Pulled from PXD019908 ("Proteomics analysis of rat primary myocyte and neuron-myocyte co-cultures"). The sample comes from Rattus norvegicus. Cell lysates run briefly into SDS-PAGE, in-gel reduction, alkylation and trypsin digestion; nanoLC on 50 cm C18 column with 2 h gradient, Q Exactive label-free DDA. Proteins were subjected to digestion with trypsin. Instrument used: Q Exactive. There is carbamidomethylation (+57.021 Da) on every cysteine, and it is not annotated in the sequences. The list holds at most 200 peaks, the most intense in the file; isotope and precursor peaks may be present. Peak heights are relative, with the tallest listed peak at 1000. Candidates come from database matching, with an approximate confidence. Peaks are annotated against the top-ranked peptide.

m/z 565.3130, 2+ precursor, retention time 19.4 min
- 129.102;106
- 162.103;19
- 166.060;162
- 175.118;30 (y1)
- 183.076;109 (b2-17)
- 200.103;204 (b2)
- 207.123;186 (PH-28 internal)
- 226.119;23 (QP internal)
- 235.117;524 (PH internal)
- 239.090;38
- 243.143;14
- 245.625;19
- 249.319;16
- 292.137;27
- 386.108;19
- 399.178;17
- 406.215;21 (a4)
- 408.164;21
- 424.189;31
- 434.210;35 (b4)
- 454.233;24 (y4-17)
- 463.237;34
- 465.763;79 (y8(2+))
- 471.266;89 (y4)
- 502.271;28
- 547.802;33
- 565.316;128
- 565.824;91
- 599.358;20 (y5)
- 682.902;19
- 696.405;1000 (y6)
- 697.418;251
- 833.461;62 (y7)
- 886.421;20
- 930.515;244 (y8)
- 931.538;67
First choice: AQPHPKPQAR
Match probability: 0.99
Lower-ranked matches: none
Molecular formula: C49H80N18O13 | Precursor mass error: -3.3 ppm | Share of listed intensity explained: 70% | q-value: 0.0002 | Precursor neutral mass: 1128.611 Da | Residues whose order the peaks leave open: A1-Q2, P7-A9